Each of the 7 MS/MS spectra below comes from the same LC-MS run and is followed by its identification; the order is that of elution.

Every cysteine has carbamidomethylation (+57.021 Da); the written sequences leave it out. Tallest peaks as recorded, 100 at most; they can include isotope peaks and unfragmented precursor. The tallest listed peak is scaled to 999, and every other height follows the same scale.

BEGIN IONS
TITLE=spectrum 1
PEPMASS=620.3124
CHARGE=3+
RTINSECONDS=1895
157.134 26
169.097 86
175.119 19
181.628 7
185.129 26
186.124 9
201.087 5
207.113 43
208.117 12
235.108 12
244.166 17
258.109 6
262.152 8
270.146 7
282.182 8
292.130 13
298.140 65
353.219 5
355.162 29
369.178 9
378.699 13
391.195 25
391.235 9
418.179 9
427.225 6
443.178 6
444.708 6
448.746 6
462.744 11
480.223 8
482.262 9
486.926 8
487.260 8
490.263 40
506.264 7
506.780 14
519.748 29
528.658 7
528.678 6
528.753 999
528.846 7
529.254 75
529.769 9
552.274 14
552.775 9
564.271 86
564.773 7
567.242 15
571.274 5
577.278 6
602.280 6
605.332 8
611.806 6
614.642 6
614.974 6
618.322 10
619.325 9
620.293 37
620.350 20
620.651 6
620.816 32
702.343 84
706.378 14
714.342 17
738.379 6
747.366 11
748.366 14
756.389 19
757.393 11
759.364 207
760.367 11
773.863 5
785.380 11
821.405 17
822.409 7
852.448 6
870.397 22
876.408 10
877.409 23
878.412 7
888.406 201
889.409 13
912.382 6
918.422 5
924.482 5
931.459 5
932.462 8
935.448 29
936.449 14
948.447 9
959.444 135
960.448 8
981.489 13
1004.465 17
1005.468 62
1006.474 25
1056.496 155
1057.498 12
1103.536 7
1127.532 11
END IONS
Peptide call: GKKPTEDPANDTVDFPK
Posterior probability: 90%
Elemental formula: C81H127N21O29; Calculated monoisotopic mass: 1857.9109 Da; Backbone bonds with an ion: 10 of 16
Fragment ions:
mz,ion
169.10,b2-NH3
935.45,y8
756.39,b7
244.17,y2
821.41,y7
552.27,y10 2+
706.38,y6
936.45,y8 isotope
378.70,b7 2+
757.39,b7 isotope
462.74,b9 2+
186.12,b2
552.78,y10 2+ isotope
391.24,y3
605.33,y5
822.41,y7 isotope
506.26,y4
1103.54,y10
738.38,b7-H2O
614.97,precursor-NH3 3+ isotope
577.28,b11 2+
614.64,precursor-NH3 3+
427.23,b8 2+
918.42,y8-NH3
924.48,b9
Further peaks fit a co-eluting peptide: IAPAEGPDVSER, 2+, precursor 620.81. Ions: y1 175.12, b2 185.13, b3 282.18, b4 353.22, y3 391.20, b5 482.26, y4 490.26, y6 702.34, y7 759.36, y8 888.41, y9 959.44, y10 1056.50, y11 1127.53

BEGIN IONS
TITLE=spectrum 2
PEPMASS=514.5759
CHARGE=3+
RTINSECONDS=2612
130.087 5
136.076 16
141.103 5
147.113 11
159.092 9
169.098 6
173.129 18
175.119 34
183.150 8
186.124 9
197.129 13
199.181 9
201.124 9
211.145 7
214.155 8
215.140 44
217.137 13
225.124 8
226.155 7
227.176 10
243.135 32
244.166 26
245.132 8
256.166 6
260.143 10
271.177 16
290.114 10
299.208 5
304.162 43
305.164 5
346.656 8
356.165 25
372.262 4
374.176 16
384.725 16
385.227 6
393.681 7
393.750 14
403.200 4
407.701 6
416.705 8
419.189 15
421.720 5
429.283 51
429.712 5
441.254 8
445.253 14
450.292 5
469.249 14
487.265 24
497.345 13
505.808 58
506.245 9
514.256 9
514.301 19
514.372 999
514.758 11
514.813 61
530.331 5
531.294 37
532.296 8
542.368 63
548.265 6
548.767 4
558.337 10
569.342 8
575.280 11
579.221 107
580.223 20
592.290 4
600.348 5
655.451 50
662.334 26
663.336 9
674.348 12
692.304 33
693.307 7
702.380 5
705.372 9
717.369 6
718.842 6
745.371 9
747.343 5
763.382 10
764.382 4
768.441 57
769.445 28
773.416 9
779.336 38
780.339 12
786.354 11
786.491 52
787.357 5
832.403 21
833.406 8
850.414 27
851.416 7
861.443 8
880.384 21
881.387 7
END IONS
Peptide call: KPASFMTSICDER
Posterior probability: 99%
Elemental formula: C64H104N18O22S2; Calculated monoisotopic mass: 1540.7014 Da; Backbone bonds with an ion: 9 of 12
Fragment ions:
mz,ion
579.22,y4
304.16,y2
779.34,y6
531.29,b5
175.12,y1
692.30,y5
850.41,b8
662.33,b6
832.40,b8-H2O
880.38,y7
580.22,y4 isotope
419.19,y3
780.34,y6 isotope
763.38,b7
290.11,y4 2+
745.37,b7-H2O
663.34,b6 isotope
833.41,b8-H2O isotope
532.30,b5 isotope
416.71,b8-H2O 2+
346.66,y5 2+
851.42,b8 isotope
693.31,y5 isotope
881.39,y7 isotope
226.16,b2
305.16,y2 isotope
403.20,internal PASF
764.38,b7 isotope
Further peaks fit a co-eluting peptide: ELMLLGKPK, 2+, precursor 514.81. Ions: y1 147.11, b2 243.14, y2 244.17, y3 372.26, b3 374.18, y4 429.28, y5 542.37, b5 600.35, y6 655.45, y7 786.49

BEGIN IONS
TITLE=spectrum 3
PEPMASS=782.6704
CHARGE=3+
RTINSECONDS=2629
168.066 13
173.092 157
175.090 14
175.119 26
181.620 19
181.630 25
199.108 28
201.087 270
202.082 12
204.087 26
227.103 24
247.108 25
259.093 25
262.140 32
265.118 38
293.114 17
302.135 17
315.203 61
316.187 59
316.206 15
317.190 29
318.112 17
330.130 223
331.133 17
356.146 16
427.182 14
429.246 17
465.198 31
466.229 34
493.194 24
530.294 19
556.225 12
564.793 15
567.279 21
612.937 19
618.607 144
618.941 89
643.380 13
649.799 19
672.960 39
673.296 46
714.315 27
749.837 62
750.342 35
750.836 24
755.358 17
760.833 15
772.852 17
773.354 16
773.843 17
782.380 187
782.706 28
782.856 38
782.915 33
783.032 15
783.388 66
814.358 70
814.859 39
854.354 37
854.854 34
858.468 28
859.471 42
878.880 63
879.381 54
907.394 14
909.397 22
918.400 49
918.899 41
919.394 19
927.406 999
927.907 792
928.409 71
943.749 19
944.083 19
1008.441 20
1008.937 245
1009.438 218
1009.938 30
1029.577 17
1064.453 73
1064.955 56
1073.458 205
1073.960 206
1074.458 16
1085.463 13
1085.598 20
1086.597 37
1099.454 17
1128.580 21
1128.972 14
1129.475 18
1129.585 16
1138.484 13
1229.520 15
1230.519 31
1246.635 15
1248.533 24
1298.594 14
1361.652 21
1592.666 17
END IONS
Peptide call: AEEYPEEAEEREESTTGFDK
Posterior probability: 99%
Elemental formula: C98H144N24O43; Calculated monoisotopic mass: 2344.9819 Da; Backbone bonds with an ion: 12 of 19
Fragment ions:
mz,ion
927.41,y16 2+
927.91,y16 2+ isotope
201.09,b2
1008.94,y17 2+
330.13,b3
1009.44,y17 2+ isotope
1073.96,y18 2+ isotope
1073.46,y18 2+
173.09,a2
1064.45,y18-H2O 2+
928.41,y16 2+ 2nd isotope
814.36,y14 2+
878.88,y15 2+
749.84,y13 2+
1064.96,y18-H2O 2+ isotope
879.38,y15 2+ isotope
918.40,y16-H2O 2+
673.30,y17 3+ isotope
918.90,y16-H2O 2+ isotope
814.86,y14 2+ isotope
672.96,y17 3+
265.12,internal EY-CO
750.34,y13 2+ isotope
466.23,y4
262.14,y2
465.20,a4
1009.94,y17 2+ 2nd isotope
199.11,internal PE-CO
714.32,y12 2+
259.09,internal EE
227.10,internal PE
493.19,b4
567.28,y5
919.39,y16-H2O 2+ 2nd isotope
649.80,y11 2+
1129.48,y19-H2O 2+ isotope
755.36,y7
331.13,b3 isotope
302.14,a3
293.11,internal EY
1074.46,y18 2+ 2nd isotope
356.15,internal PEE
427.18,internal PEEA
1128.97,y19-H2O 2+
1298.59,y11
556.23,internal PEEAE

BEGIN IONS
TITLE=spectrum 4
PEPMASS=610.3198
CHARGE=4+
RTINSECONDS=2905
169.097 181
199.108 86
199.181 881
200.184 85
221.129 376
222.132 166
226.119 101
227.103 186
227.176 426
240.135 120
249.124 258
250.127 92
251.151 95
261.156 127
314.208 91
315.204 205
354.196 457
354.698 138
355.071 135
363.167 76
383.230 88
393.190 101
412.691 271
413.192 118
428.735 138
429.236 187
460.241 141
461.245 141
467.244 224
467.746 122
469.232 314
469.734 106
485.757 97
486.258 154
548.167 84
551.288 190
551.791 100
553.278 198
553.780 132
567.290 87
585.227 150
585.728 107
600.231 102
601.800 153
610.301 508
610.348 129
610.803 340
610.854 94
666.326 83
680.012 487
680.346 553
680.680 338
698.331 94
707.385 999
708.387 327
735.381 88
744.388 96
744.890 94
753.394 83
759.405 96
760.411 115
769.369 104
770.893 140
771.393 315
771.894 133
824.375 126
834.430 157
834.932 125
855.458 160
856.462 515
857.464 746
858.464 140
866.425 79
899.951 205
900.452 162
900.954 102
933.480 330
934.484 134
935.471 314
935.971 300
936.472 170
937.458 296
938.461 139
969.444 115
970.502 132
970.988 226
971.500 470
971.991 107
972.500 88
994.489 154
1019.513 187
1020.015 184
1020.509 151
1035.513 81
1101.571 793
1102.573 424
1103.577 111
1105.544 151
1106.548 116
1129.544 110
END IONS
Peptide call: LLSSPAAMSQTHLPAPEPGTHPAK
Posterior probability: 99%
Elemental formula: C107H172N30O33S; Calculated monoisotopic mass: 2437.2424 Da; Backbone bonds with an ion: 11 of 23
Fragment ions:
mz,ion
707.39,y7
199.18,a2
1101.57,y11
680.35,y20 3+ isotope
680.01,y20 3+
354.20,y7 2+
227.18,b2
1102.57,y11 isotope
680.68,y20 3+ 2nd isotope
933.48,y9
708.39,y7 isotope
935.47,y18 2+
935.97,y18 2+ isotope
970.99,y19 2+
467.24,y9 2+
315.20,y3
899.95,y17 2+
551.29,y11 2+
1019.51,y20 2+
227.10,internal PE
1020.02,y20 2+ isotope
169.10,internal PA
936.47,y18 2+ 2nd isotope
900.45,y17 2+ isotope
834.43,y16 2+
1020.51,y20 2+ 2nd isotope
354.70,y7 2+ isotope
934.48,y9 isotope
553.78,y22 4+
834.93,y16 2+ isotope
467.75,y9 2+ isotope
240.14,internal PAA
1103.58,y11 2nd isotope
900.95,y17 2+ 2nd isotope
393.19,internal PGTH
551.79,y11 2+ isotope
744.39,b15-H2O 2+
251.15,internal HL
744.89,b15-H2O 2+ isotope
314.21,b3
383.23,b4-H2O
199.11,internal PE-CO
200.18,a2 isotope
753.39,b15 2+

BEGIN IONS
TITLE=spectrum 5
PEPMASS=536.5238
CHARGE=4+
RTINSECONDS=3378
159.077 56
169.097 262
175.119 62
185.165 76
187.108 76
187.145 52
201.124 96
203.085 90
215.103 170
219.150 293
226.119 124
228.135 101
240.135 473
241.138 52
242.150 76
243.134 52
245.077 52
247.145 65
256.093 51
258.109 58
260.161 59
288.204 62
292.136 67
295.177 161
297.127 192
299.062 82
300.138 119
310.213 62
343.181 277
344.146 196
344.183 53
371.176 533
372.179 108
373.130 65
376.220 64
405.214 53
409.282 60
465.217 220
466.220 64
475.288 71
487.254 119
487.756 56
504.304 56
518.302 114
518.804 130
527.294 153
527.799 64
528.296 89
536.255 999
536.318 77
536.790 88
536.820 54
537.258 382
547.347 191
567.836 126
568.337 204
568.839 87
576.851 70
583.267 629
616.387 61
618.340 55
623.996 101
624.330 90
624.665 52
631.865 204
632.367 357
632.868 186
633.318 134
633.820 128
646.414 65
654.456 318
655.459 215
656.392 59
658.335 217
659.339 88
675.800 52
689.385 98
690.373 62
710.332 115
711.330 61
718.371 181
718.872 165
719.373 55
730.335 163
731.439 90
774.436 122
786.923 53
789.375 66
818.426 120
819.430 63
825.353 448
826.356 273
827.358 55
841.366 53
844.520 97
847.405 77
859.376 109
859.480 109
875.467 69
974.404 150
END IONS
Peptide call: ASDPEAPDKHGSASFVSSLLK
Posterior probability: 90%
Elemental formula: C93H147N25O33; Calculated monoisotopic mass: 2142.0593 Da; Backbone bonds with an ion: 7 of 20
Fragment ions:
mz,ion
547.35,y5
624.00,y18 3+
624.33,y18 3+ isotope
646.41,y6
159.08,b2
786.92,y15 2+
624.67,y18 3+ 2nd isotope
187.15,y3 2+
675.80,b14 2+
256.09,b3-H2O

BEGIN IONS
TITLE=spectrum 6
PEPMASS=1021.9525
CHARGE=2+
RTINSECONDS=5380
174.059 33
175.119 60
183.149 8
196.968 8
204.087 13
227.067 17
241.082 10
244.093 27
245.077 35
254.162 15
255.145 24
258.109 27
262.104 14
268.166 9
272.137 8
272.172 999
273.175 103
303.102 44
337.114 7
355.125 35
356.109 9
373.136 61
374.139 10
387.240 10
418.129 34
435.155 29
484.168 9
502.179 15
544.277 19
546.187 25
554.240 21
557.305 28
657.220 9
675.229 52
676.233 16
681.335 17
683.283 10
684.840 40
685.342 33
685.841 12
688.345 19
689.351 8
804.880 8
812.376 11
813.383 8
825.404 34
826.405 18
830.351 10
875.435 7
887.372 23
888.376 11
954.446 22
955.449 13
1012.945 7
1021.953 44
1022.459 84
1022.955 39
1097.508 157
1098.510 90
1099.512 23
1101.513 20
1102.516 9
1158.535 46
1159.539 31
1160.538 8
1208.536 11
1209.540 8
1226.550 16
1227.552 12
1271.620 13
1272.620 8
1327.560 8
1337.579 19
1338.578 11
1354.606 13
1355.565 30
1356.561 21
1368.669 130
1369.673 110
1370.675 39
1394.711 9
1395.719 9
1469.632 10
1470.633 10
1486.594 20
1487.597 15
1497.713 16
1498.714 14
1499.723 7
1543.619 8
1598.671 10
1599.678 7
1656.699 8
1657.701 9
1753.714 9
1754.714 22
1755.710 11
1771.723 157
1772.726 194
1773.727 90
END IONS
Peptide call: [+42.0106]-MEDQEPLGFEHMGLDPR
Posterior probability: 99%
Elemental formula: C87H131N23O30S2; Calculated monoisotopic mass: 2041.8874 Da; Backbone bonds with an ion: 16 of 16
Fragment ions:
mz,ion
272.17,y2
1772.73,b15 isotope
1771.72,b15
1368.67,y12
1369.67,y12 isotope
273.18,y2 isotope
1773.73,b15 2nd isotope
1022.46,precursor 2+ isotope
373.14,internal EDQ
175.12,y1
675.23,b5
1158.54,y10
303.10,b2
1021.95,precursor 2+
684.84,y12 2+
1370.68,y12 2nd isotope
1022.96,precursor 2+ 2nd isotope
355.13,internal EDQ-H2O
245.08,internal ED
825.40,y7
418.13,b3
685.34,y12 2+ isotope
174.06,b1
1159.54,y10 isotope
1355.57,b11
557.31,y5
258.11,internal QE
244.09,internal DQ
546.19,b4
255.15,y2-NH3
954.45,y8
1754.71,b15-NH3
1356.56,b11 isotope
1101.51,y9
1486.59,b12
688.35,y6
544.28,internal PLGFE
826.41,y7 isotope
681.34,internal PLGFEH
227.07,internal ED-H2O
1497.71,y13
676.23,b5 isotope
254.16,y2-H2O
502.18,internal EDQE
1487.60,b12 isotope
1498.71,y13 isotope
955.45,y8 isotope
1271.62,y11
685.84,y12 2+ 2nd isotope
1755.71,b15-NH3 isotope
374.14,internal EDQ isotope
1657.70,b14 isotope
1102.52,y9 isotope
657.22,b5-H2O
1753.71,b15-H2O
268.17,internal PLG
689.35,y6 isotope
1160.54,y10 2nd isotope
1327.56,a11
804.88,y14-NH3 2+
1543.62,b13
1272.62,y11 isotope
1656.70,b14
1012.95,precursor-H2O 2+
1499.72,y13 2nd isotope

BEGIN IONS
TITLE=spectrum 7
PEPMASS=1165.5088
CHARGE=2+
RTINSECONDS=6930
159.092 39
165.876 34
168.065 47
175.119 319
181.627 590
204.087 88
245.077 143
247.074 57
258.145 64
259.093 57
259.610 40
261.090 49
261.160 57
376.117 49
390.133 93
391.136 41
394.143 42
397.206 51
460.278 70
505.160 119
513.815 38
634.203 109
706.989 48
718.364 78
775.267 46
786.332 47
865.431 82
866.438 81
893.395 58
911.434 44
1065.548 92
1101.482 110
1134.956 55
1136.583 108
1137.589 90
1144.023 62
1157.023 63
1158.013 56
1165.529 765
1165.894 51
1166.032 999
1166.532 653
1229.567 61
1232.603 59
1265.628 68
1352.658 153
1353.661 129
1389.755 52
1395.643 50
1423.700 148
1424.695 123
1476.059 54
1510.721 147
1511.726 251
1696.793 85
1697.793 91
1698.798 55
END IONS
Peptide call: DEMEEWSASEASLFEEALEK
Posterior probability: 99%
Elemental formula: C100H148N22O40S; Calculated monoisotopic mass: 2328.9944 Da; Backbone bonds with an ion: 13 of 19
Fragment ions:
mz,ion
1511.73,y14 isotope
1352.66,y12
1423.70,y13
1510.72,y14
245.08,b2
1353.66,y12 isotope
1424.70,y13 isotope
505.16,b4
634.20,b5
1136.58,y10
390.13,internal EME
1065.55,y9
1697.79,y15 isotope
1137.59,y10 isotope
1696.79,y15
865.43,y7
866.44,y7 isotope
718.36,y6
460.28,y4
1265.63,y11
258.15,y2-H2O
1698.80,y15 2nd isotope
376.12,b3
391.14,internal EME isotope
159.09,immonium W

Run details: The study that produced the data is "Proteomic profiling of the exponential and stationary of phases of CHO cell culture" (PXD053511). The origin of the sample is Cricetulus griseus. Proteins were cut into peptides with trypsin. MS instrument: Orbitrap Eclipse | fragmentation: HCD.